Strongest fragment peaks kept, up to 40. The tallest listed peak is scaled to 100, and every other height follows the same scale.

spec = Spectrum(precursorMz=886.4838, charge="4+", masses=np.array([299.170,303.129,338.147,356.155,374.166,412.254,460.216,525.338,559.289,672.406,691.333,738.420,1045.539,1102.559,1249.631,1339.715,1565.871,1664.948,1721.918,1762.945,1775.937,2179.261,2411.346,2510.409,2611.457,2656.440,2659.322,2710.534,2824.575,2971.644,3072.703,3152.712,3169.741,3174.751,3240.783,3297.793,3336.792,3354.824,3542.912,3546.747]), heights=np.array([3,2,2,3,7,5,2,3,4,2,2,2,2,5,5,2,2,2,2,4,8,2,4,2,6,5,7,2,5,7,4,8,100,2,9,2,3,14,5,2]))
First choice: STGGAPTFNVTVTMTAKTLVLLMGKEGVHGGLINK
Match confidence: 0.90
Alternatives: none in contention
Mods: none | Molecular formula: C156H264N42O47S2 | Theoretical neutral mass: 3541.9000 Da | Share of listed intensity explained: 78% | Backbone bonds with an ion: 16 of 34 | From protein: Profilin-1 (Pfn1, P62962) | Protein positions: 92-126 | Residues the ladder does not order: S1-T2, T13-M14, T15-L19, M23-V28, H29-K35
Peak labels: {"y7": 738.420, "y13": 1339.715, "y15": 1565.871, "y16": 1664.948, "y21": 2179.261, "y23": 2411.346, "y24": 2510.409, "y25": 2611.457, "y26": 2710.534, "y27": 2824.575, "y28": 2971.644, "y29": 3072.703, "y30": 3169.741, "y31": 3240.783, "y32": 3297.793, "y33": 3354.824, "b4": 303.129, "b5": 374.166, "y30-NH3": 3152.712, "y33-H2O": 3336.792, "b5-H2O": 356.155, "precursor": 3542.912, "int. PTFN": 460.216, "int. PTFNV": 559.289}

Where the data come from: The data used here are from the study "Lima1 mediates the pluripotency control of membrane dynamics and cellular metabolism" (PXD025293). Sample: Mus musculus. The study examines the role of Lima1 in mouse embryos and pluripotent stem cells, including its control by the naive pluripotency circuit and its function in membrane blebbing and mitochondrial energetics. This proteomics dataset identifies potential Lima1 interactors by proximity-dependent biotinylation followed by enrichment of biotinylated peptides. Sample details: treatment: proximity-dependent biotinylation of Lima1 interactors; extract: anti-biotin antibody enrichment of biotinylated peptides. Proteins were digested with trypsin. Spectra from timsTOF Pro. Where isotope peaks gave a fragment's charge, it was converted to its singly charged m/z.